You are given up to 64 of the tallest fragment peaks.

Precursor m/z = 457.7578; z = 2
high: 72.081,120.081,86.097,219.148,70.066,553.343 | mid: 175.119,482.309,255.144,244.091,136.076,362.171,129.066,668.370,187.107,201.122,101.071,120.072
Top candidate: VFDAPLPR
Confidence: 0.99
Molecular formula: C43H67N11O11
Precursor error: -1.2 ppm
Explained intensity: 88%
Backbone bonds with an ion: 4 of 7
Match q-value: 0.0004
Neutral mass: 913.501 Da
Order taken from the database: V1-F2, P5-P7
Fragment annotation: 70.066 (P immonium) | 72.081 (V immonium) | 86.097 (L/I immonium) | 120.081 (F immonium) | 175.119 (y(1)) | 219.148 (a(2)) | 255.144 (y(2)-NH3) | 362.171 (b(3)) | 482.309 (y(4)) | 553.343 (y(5)) | 668.370 (y(6))

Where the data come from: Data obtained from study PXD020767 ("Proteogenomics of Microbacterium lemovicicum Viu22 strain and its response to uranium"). Taxon: Microbacterium sp. LEw-1055. Recorded for this sample: strain: Viu22. Enzyme used for proteolysis: trypsin. MS instrument: Q Exactive HF.